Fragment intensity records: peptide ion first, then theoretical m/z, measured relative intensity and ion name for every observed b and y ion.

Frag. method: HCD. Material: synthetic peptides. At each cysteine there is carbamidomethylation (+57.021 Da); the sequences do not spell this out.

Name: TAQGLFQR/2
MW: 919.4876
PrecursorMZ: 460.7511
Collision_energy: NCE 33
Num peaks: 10
173.0921 27 b2
175.1190 50 y1
303.1775 19 y2
358.1721 3 b4
374.7086 2 y6²⁺
450.2459 38 y3
563.3300 15 y4
620.3515 100 y5
748.4100 61 y6
819.4471 8 y7

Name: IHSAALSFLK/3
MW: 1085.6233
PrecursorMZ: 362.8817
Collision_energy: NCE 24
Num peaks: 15
147.1128 24 y1
204.1363 3 y3²⁺
240.6319 1 b5²⁺
247.6523 11 y4²⁺
251.1503 20 b2
260.1969 35 y2
304.1943 4 y5²⁺
338.1823 7 b3
407.2653 23 y3
409.2194 18 b4
480.2565 100 b5
494.2973 99 y4
593.3406 11 b6
607.3813 13 y5
678.4185 2 y6

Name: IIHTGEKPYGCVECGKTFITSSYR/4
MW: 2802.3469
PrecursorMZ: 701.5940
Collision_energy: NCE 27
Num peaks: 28
175.1190 17 y1
227.1754 28 b2
364.2343 78 b3
465.2820 11 b4
512.2463 39 y4
520.2822 11 b9²⁺
613.2940 83 y5
644.3098 17 b17³⁺
651.3461 11 b6
660.3243 11 y11²⁺
675.6450 11 y17³⁺
693.3326 28 b18³⁺
724.8456 17 y12²⁺
726.3781 67 y6
774.3798 6 y13²⁺
779.4410 17 b7
780.3647 83 y20³⁺
814.0472 100 y21³⁺
851.3898 17 b15²⁺
854.3951 61 y14²⁺
859.7335 78 y22³⁺
873.4465 50 y7
882.9058 17 y15²⁺
897.4282 17 y23³⁺
964.4375 22 y16²⁺
974.4942 56 y8
1012.9639 28 y17²⁺
1319.6412 11 y11

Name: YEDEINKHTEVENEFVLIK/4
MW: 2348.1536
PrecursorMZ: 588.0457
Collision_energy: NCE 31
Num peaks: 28
147.1128 65 y1
187.1441 3 y3²⁺
236.6783 5 y4²⁺
260.1969 66 y2
293.1132 43 b2
310.2125 7 y5²⁺
373.2809 81 y3
408.1401 15 b3
420.5228 4 b10³⁺
472.3493 100 y4
537.1827 17 b4
565.7593 11 b9²⁺
567.3053 3 y14³⁺
619.4178 82 y5
630.2806 43 b10²⁺
650.2668 7 b5
679.8148 35 b11²⁺
697.3286 6 b17³⁺
729.3707 4 y18³⁺
744.3361 42 b12²⁺
748.4603 17 y6
801.3575 52 b13²⁺
862.5033 14 y7
865.8788 48 b14²⁺
892.4047 3 b7
939.4130 6 b15²⁺
991.5459 4 y8
1029.4636 3 b8

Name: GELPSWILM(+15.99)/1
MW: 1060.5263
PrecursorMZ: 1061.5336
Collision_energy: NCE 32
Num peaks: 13
166.0532 42 y1
187.0713 16 b2
279.1373 100 y2
300.1554 41 b3
392.2214 20 y3
397.2082 12 b4
578.3007 22 y4
665.3327 1 y5
670.3195 85 b6
762.3855 53 y6
783.4036 43 b7
875.4695 8 y7
896.4876 7 b8

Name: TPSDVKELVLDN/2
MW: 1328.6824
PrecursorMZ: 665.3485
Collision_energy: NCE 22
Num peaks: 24
133.0608 18 y1
199.1077 10 b2
248.0877 44 y2
361.1718 38 y3
401.1667 6 b4
460.2402 11 y4
485.2662 5 b9²⁺
500.2351 10 b5
541.8082 16 b10²⁺
566.2982 4 y10²⁺
573.3243 2 y5
599.3217 100 b11²⁺
614.8246 33 y11²⁺
628.3301 4 b6
702.3668 2 y6
757.3727 7 b7
830.4618 9 y7
870.4567 16 b8
929.5302 4 y8
969.5251 54 b9
1044.5571 5 y9
1082.6093 45 b10
1131.5892 15 y10
1197.6361 19 b11

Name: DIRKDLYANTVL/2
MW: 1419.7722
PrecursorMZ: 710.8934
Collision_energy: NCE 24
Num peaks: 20
229.1183 3 b2
231.1703 8 y2
332.2180 3 y3
385.2194 4 b3
446.2609 2 y4
488.2665 4 b8²⁺
513.3143 2 b4
517.2980 2 y5
545.2880 10 b9²⁺
595.8118 46 b10²⁺
596.8379 1 y10²⁺
628.3413 10 b5
645.3461 100 b11²⁺
653.3799 26 y11²⁺
680.3614 2 y6
741.4254 7 b6
904.4887 9 b7
975.5258 10 b8
1089.5687 7 b9
1190.6165 4 b10

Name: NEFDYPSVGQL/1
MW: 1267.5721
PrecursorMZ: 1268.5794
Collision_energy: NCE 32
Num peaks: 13
244.0928 45 b2
260.1605 7 y2
317.1819 8 y3
391.1612 18 b3
416.2504 8 y4
503.2824 4 y5
506.1881 44 b4
600.3351 100 y6
669.2515 11 b5
763.3985 12 y7
766.3043 2 b6
853.3363 1 b7
952.4047 2 b8

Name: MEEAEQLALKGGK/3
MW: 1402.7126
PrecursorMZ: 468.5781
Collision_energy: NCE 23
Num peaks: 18
261.0904 35 b2
261.1557 4 y3
287.1896 2 y6²⁺
343.7316 2 y7²⁺
389.2507 3 y4
390.1329 5 b3
407.7609 3 y8²⁺
461.1701 2 b4
472.2822 7 y9²⁺
502.3347 7 y5
507.8008 25 y10²⁺
572.3220 100 y11²⁺
573.3719 9 y6
590.2126 2 b5
636.8433 68 y12²⁺
686.4559 5 y7
718.2712 4 b6
814.5145 2 y8